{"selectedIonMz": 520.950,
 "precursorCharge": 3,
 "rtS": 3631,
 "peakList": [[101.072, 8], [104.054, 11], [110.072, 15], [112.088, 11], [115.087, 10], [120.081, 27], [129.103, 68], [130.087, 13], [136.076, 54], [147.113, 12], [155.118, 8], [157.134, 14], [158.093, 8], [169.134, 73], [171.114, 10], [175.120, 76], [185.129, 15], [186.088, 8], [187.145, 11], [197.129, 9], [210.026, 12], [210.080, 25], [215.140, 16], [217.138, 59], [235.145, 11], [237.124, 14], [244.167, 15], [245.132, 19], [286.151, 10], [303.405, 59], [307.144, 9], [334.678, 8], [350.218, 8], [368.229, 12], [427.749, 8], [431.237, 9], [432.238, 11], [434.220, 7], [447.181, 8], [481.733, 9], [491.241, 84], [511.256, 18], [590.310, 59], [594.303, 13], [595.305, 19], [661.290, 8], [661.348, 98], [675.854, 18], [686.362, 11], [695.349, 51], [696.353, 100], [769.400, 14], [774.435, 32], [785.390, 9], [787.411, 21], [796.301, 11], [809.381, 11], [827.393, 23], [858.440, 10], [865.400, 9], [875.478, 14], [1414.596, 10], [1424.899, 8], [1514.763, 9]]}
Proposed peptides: {"RKDQSATIAVGQMR": 0.98}
Modifications: none | Chemical formula: C63H113N23O21S | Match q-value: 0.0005 | Precursor neutral mass: 1559.828 Da
Fragment ions:
- y1, 175.120
- y3, 434.220
- y4, 491.241
- y5, 590.310
- y6, 661.348
- y7, 774.435
- y8, 875.478
- b6, 686.362
- b7, 787.411
- y1-17, 158.093
- b6-18^2, 334.678
- b7-18, 769.400
- imm Q, 101.072
- imm M, 104.054
- imm R-17, 112.088

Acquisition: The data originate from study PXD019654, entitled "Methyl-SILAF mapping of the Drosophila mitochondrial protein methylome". Source organism: Drosophila melanogaster. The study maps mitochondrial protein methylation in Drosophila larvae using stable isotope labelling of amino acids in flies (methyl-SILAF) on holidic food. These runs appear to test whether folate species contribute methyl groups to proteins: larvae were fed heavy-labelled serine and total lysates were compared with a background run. The peptides come from proteins digested with trypsin. The fragments were produced by HCD.